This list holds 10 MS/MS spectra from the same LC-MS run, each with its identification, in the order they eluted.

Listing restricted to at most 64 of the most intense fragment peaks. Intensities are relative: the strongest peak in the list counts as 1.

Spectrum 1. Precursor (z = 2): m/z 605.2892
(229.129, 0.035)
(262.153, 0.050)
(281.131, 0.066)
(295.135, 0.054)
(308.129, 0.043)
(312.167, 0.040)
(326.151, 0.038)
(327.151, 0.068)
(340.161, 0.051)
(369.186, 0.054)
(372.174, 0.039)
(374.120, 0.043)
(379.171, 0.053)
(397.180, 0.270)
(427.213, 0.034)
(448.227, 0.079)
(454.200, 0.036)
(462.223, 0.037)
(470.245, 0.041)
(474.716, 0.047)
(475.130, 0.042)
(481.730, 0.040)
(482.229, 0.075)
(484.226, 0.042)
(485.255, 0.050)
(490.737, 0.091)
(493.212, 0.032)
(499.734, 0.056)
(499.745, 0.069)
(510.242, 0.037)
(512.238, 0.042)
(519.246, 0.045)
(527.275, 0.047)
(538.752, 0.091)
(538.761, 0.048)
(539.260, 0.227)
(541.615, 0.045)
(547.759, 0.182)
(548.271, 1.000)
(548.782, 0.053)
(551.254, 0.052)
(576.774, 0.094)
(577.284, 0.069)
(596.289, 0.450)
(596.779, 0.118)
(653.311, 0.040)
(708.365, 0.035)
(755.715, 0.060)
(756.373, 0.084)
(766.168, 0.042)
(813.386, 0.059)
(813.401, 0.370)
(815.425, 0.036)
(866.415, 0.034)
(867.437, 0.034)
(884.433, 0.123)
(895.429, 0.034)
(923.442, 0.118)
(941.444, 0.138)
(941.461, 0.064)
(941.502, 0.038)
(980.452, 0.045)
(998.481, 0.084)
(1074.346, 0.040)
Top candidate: GGPGGAGGARGGAGGGP
Assignment confidence: high
Mods: none; Formula: C47H76N20O18; Monoisotopic mass: 1208.5646 Da; Cleavages seen: 11 of 16; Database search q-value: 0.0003; Protein match: Neurogranin (Nrgn, P60761); Residues: 59-75; Taxon: Mus musculus
Peak assignments: [(548.27, "y15^2+"), (596.29, "precursor-H2O^2+"), (813.40, "y11"), (397.18, "b6"), (547.76, "b16^2+"), (884.43, "y12"), (596.78, "precursor-NH3^2+"), (923.44, "b13"), (576.77, "y16^2+"), (490.74, "b14^2+"), (538.75, "b16-H2O^2+"), (756.37, "y10"), (998.48, "y14"), (482.23, "b14-NH3^2+"), (499.75, "y14^2+"), (941.46, "y13"), (369.19, "a6"), (379.17, "b6-H2O"), (340.16, "internal PGGAG"), (519.25, "b15^2+"), (980.45, "b14"), (481.73, "b14-H2O^2+"), (326.15, "b5"), (462.22, "b13^2+"), (510.24, "b15-H2O^2+"), (454.20, "b7"), (493.21, "b8-H2O")]

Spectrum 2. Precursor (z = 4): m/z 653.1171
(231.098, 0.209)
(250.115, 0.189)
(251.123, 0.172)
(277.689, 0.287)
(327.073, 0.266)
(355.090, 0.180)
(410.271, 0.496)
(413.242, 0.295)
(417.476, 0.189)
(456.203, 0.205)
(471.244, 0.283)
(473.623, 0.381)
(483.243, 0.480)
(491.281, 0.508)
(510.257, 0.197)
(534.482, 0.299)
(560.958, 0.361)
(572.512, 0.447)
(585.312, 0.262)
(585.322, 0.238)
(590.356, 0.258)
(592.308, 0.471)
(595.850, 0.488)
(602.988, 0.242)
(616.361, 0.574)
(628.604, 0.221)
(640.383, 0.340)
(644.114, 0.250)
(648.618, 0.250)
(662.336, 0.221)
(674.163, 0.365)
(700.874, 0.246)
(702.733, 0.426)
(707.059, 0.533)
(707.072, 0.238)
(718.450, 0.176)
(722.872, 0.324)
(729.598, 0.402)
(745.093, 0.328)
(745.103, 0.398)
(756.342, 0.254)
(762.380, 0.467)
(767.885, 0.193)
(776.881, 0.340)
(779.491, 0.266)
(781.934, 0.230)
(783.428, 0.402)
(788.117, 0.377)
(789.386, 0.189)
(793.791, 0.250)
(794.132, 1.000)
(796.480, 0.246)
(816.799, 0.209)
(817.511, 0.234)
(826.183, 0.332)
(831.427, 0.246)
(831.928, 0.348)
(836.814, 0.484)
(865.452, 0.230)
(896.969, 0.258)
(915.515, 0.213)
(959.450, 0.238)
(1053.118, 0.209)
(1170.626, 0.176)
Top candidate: TEFKANAEKTSGSSIKIVKVSKKE
Assignment confidence: fairly high
Mods: none; Formula: C114H197N31O38; Monoisotopic mass: 2608.4436 Da; Cleavages seen: 9 of 23; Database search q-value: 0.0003; Protein match: ATP synthase F(1) complex subunit epsilon, mitochondrial (Atp5f1e, P56382); Residues: 29-52; Taxon: Mus musculus
Peak assignments: [(707.06, "b20^3+"), (491.28, "y4"), (836.81, "y23^3+"), (762.38, "b7"), (831.93, "b16-NH3^2+"), (640.38, "y18^3+"), (590.36, "y5"), (896.97, "b17^2+"), (648.62, "precursor-H2O^4+"), (793.79, "y22^3+"), (831.43, "b16-H2O^2+"), (817.51, "y7"), (231.10, "b2"), (510.26, "b9^2+"), (767.89, "b15-NH3^2+"), (718.45, "y6")]

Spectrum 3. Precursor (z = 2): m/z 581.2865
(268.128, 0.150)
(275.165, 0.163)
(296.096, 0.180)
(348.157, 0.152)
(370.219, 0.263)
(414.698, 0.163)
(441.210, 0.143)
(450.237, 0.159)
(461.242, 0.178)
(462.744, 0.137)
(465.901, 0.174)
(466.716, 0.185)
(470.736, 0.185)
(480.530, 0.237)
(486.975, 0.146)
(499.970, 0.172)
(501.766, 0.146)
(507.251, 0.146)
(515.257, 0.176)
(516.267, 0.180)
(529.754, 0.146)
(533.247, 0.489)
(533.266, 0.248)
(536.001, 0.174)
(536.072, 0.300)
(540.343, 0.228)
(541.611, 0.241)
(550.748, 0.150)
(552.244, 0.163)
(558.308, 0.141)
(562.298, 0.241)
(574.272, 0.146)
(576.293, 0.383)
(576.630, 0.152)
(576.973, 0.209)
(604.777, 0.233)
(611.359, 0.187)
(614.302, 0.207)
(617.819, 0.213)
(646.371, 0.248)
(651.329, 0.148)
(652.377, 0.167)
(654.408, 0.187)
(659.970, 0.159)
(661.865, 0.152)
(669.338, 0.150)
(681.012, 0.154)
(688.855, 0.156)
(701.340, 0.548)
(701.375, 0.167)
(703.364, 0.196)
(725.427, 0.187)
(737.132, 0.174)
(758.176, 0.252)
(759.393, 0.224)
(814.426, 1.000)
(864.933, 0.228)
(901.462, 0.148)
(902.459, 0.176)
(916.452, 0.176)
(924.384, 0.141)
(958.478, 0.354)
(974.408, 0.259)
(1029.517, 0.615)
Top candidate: SSRMAPALSGAN
Assignment confidence: high
Mods: none; Formula: C46H80N16O17S; Monoisotopic mass: 1160.5608 Da; Cleavages seen: 6 of 11; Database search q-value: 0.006; Protein match: Serine/arginine repetitive matrix protein 2 (Srrm2, Q8BTI8); Residues: 2321-2332; Taxon: Mus musculus
Peak assignments: [(814.43, "b8"), (1029.52, "b11"), (701.34, "b7"), (533.25, "b5"), (958.48, "b10"), (470.74, "b10-H2O^2+"), (461.24, "y5"), (515.26, "b11^2+"), (348.16, "y4"), (901.46, "b9")]

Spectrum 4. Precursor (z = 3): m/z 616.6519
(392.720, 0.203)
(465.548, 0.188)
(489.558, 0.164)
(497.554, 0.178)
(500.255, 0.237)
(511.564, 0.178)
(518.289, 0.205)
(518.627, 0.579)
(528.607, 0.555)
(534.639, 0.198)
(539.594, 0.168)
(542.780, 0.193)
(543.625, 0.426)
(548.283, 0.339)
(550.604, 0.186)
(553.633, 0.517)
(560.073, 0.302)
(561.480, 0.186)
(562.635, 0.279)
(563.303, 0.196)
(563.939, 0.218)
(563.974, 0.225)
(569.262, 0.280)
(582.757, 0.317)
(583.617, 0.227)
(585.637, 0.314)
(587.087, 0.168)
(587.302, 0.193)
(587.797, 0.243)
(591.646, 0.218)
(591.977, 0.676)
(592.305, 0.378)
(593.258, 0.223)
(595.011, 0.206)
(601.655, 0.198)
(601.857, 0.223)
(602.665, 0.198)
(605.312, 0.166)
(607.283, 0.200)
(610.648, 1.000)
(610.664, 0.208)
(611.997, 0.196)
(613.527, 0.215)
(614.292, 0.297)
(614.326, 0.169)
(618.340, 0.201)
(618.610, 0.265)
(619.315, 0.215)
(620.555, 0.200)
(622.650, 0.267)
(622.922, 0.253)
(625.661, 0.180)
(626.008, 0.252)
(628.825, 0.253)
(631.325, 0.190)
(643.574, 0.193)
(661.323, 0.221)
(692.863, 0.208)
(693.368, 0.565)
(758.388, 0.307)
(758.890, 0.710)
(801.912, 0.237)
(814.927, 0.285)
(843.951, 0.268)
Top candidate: TRIDEANQRATKMLGSG
Assignment confidence: fairly high
Mods: none; Formula: C74H130N26O27S; Monoisotopic mass: 1846.9319 Da; Cleavages seen: 6 of 16; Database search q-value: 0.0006; Protein match: Synaptosomal-associated protein 25 (Snap25, P60879); Residues: 190-206; Taxon: Mus musculus
Peak assignments: [(610.65, "precursor-H2O^3+"), (693.37, "y7"), (592.31, "y6"), (758.39, "b13^2+"), (814.93, "b14^2+"), (628.83, "b11^2+"), (692.86, "b12^2+"), (542.78, "b9^2+")]

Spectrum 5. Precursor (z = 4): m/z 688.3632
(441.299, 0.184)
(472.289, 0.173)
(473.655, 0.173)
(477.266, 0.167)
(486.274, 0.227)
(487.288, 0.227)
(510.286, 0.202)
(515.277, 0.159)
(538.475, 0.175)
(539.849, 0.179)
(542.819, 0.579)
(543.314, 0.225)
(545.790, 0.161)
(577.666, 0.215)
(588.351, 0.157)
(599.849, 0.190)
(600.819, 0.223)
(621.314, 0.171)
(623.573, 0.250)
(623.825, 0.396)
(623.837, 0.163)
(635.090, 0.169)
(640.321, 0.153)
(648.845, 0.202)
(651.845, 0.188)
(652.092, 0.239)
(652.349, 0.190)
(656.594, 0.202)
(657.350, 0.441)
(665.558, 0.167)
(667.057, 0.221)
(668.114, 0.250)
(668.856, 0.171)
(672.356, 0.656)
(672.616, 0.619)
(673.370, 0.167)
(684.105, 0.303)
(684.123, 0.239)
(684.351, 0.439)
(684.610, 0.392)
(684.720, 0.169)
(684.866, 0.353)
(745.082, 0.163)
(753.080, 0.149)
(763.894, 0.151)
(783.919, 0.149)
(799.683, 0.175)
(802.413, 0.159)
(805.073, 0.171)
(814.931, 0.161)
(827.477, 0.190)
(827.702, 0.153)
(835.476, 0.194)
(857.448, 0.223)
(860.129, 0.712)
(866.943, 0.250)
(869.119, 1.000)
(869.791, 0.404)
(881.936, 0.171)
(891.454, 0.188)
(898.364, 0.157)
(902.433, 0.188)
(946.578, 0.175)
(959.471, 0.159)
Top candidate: ALRYTTKHLNDETTSKQIRSM(+15.99)LQ
Assignment confidence: fairly high
Mods: oxidation on M21; Formula: C116H196N36O39S; Monoisotopic mass: 2749.4181 Da; Cleavages seen: 8 of 22; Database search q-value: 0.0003; Protein match: CYFIP-related Rac1 interactor B (Cyrib, Q921M7); Residues: 302-324; Taxon: Mus musculus
Peak assignments: [(542.82, "b9^2+"), (657.35, "b11^2+"), (684.35, "precursor-NH3^4+ isotope"), (684.11, "precursor-NH3^4+"), (486.27, "b8^2+"), (857.45, "b15-H2O^2+"), (510.29, "y8^2+"), (648.85, "b11-NH3^2+"), (599.85, "b10^2+"), (827.48, "y7-CH4SO"), (891.45, "y7"), (881.94, "y15-NH3^2+"), (477.27, "b8-H2O^2+"), (515.28, "b13^3+"), (763.89, "b13-NH3^2+"), (753.08, "b19^3+")]

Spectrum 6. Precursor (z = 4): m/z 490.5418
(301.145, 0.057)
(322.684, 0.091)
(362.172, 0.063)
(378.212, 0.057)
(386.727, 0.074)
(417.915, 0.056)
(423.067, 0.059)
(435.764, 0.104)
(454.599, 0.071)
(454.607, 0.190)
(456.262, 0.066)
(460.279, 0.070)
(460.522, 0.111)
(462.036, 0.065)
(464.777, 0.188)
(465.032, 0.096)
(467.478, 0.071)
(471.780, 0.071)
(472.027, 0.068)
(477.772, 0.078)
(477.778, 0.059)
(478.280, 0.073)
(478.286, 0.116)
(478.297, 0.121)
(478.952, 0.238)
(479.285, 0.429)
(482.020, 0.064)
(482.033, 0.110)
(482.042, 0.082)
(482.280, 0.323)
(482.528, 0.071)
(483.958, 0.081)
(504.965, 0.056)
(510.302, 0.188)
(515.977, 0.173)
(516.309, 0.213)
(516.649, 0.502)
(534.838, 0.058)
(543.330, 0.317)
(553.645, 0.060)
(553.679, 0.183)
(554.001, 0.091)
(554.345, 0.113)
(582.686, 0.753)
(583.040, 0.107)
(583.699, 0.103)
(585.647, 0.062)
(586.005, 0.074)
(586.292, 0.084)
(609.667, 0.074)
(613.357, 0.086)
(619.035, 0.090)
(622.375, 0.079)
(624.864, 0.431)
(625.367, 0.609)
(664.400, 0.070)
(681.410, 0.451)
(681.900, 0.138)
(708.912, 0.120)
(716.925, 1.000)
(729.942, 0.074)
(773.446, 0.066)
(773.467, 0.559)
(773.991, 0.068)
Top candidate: NVSLLALYKGKKERPRS
Assignment confidence: high
Mods: none; Formula: C87H151N27O24; Monoisotopic mass: 1958.1425 Da; Cleavages seen: 10 of 16; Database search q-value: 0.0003; Protein match: Small ribosomal subunit protein uS12 (Rps23, P62267); Residues: 127-143; Taxon: Mus musculus
Peak assignments: [(716.93, "y12^2+"), (582.69, "y15^3+"), (625.37, "y10^2+ isotope"), (773.47, "y13^2+"), (681.41, "y11^2+"), (624.86, "y10^2+"), (479.29, "y8^2+"), (543.33, "y9^2+"), (516.31, "y13^3+ isotope"), (454.61, "y11^3+"), (553.68, "y14^3+"), (515.98, "y13^3+"), (478.29, "y12^3+"), (386.73, "y6^2+"), (462.04, "y16^4+"), (378.21, "y6-NH3^2+")]

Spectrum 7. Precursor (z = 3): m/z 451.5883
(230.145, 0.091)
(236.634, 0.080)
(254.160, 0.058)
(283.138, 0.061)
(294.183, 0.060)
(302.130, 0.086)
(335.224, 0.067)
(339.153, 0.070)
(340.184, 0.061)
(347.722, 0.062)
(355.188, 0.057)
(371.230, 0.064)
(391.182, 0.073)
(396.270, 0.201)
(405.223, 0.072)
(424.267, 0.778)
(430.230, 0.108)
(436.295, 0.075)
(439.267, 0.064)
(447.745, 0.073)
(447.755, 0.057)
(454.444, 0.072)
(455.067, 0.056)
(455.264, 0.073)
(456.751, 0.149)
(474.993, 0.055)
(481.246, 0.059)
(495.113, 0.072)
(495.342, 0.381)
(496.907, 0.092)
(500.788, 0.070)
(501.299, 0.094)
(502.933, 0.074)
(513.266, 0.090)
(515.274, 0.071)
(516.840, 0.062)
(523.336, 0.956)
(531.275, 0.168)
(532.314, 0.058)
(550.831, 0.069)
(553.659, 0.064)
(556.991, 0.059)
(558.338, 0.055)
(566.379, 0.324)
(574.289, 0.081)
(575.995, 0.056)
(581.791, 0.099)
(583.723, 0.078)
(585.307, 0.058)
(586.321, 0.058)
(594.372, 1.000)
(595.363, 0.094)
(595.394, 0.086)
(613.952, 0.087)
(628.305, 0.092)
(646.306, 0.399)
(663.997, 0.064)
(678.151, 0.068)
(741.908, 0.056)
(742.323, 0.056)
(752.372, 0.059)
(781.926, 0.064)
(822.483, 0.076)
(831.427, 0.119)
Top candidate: RPVAVALDTKGPE
Assignment confidence: high
Mods: none; Formula: C59H101N17O19; Monoisotopic mass: 1351.7460 Da; Cleavages seen: 8 of 12; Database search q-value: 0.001; Protein match: Pyruvate kinase PKM (Pkm, P52480); Residues: 106-118; Taxon: Mus musculus
Peak assignments: [(594.37, "b6"), (523.34, "b5"), (424.27, "b4"), (646.31, "y6"), (495.34, "a5"), (566.38, "a6"), (396.27, "a4"), (531.28, "y5"), (430.23, "y4"), (513.27, "y5-H2O"), (302.13, "y3"), (822.48, "b8"), (254.16, "b2")]

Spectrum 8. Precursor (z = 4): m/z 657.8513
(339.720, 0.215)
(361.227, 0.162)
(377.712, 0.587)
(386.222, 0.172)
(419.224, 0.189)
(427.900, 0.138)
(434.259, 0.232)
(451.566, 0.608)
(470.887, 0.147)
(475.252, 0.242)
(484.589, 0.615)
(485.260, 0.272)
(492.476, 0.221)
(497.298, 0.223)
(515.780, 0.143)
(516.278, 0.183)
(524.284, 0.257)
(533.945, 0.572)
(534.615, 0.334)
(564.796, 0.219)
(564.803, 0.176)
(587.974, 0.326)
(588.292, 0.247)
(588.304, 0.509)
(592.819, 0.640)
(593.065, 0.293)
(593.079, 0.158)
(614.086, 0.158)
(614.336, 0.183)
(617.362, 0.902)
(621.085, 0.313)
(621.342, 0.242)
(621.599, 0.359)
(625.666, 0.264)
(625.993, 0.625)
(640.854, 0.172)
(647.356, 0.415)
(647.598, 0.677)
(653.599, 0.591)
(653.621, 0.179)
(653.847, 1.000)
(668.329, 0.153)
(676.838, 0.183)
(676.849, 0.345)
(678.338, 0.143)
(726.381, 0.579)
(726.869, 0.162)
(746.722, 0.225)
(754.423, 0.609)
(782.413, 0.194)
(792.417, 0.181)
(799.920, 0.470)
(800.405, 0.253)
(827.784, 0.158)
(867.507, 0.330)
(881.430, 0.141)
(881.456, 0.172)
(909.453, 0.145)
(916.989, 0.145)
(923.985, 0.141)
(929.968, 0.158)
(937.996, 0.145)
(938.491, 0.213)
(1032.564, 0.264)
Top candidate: RRPPGREAYPGDVFYLHSRLLE
Assignment confidence: fairly high
Mods: none; Formula: C119H182N36O32; Monoisotopic mass: 2627.3721 Da; Cleavages seen: 7 of 21; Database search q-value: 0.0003; Protein match: ATP synthase F(1) complex subunit alpha, mitochondrial (Atp5f1a, Q03265); Residues: 329-350; Taxon: Mus musculus
Peak assignments: [(653.85, "precursor-NH3^4+ isotope"), (617.36, "y5"), (484.59, "b13^3+"), (754.42, "y6"), (451.57, "b12^3+"), (653.60, "precursor-NH3^4+"), (377.71, "y6^2+"), (726.38, "b13^2+"), (588.30, "b15^3+ isotope"), (799.92, "b14^2+"), (676.85, "b12^2+"), (867.51, "y7"), (587.97, "b15^3+"), (625.67, "b16^3+"), (434.26, "y7^2+"), (938.49, "b16^2+ isotope"), (516.28, "y8^2+ isotope"), (881.46, "b15^2+"), (827.78, "b21^3+"), (668.33, "b12-NH3^2+"), (938.00, "b16^2+"), (515.78, "y8^2+")]

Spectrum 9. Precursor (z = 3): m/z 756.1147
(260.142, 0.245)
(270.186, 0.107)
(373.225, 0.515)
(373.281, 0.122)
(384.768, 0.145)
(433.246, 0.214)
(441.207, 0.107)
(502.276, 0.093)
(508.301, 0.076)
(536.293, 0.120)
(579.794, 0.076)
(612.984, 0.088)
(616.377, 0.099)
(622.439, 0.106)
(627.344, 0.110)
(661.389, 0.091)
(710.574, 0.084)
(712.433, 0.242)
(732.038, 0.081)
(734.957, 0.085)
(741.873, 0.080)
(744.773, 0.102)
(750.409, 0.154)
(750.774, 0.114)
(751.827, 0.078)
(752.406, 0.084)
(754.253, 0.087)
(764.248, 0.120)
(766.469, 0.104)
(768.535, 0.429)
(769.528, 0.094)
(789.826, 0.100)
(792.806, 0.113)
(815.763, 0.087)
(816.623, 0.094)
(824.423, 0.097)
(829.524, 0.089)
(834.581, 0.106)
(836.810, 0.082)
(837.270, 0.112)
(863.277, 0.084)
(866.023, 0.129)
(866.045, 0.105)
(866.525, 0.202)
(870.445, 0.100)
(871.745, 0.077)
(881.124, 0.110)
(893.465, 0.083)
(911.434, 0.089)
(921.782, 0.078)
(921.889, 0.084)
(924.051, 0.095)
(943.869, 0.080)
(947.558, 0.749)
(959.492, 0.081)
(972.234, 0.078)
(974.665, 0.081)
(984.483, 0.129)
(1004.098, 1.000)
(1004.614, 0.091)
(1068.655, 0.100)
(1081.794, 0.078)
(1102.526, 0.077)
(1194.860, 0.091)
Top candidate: MKLYSLSVLYKGDPKAVLLK
Assignment confidence: fairly high
Mods: none; Formula: C107H180N24O27S; Monoisotopic mass: 2265.3170 Da; Cleavages seen: 7 of 19; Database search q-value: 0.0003; Protein match: Synaptobrevin homolog YKT6 (Ykt6, Q9CQW1); Residues: 1-20; Taxon: Mus musculus
Peak assignments: [(1004.10, "y18^2+"), (947.56, "y17^2+"), (373.23, "b3"), (768.54, "y7"), (260.14, "b2"), (712.43, "y19^3+"), (866.53, "y8-NH3"), (384.77, "y7^2+"), (866.02, "y16^2+"), (373.28, "y3"), (536.29, "b4"), (616.38, "y11^2+")]

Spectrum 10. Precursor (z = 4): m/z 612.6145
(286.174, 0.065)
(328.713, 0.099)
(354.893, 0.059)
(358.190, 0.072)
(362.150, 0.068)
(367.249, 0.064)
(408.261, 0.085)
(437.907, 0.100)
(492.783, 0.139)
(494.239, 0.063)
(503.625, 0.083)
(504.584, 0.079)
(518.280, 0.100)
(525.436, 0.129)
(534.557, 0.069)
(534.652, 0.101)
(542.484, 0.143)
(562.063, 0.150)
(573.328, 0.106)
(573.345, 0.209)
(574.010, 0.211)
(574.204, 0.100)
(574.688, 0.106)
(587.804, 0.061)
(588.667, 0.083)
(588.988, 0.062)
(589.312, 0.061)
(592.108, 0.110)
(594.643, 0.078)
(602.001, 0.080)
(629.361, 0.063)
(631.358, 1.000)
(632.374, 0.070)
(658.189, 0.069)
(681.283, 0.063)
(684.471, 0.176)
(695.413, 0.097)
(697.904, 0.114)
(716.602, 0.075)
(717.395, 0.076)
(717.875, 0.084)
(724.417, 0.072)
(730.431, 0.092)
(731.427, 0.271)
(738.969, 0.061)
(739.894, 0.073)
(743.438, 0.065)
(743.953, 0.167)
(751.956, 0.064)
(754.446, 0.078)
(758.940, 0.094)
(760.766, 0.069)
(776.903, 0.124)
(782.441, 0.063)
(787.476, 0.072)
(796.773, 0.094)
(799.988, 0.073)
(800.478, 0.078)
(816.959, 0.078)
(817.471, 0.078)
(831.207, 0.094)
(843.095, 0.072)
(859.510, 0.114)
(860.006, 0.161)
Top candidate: RLVFDVPLLNEHAKMPLKLLT
Assignment confidence: fairly high
Mods: none; Formula: C114H191N29O28S; Monoisotopic mass: 2446.4134 Da; Cleavages seen: 7 of 20; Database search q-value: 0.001; Protein match: Ryanodine receptor 2 (Ryr2, E9Q401); Residues: 2590-2610; Taxon: Mus musculus
Peak assignments: [(631.36, "b5"), (573.35, "y15^3+"), (684.47, "y6"), (860.01, "y15^2+ isotope"), (697.90, "y12^2+"), (859.51, "y15^2+"), (730.43, "b6"), (408.26, "y7^2+"), (588.67, "b15^3+"), (754.45, "y13^2+"), (816.96, "b14^2+"), (717.40, "b12^2+"), (632.37, "y11-NH3^2+"), (494.24, "internal LNEH")]

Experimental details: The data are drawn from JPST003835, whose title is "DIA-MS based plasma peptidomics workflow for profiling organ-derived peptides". The sample originates from Mus musculus. Digestion protocol: none (no protease). Data acquired on timsTOF HT.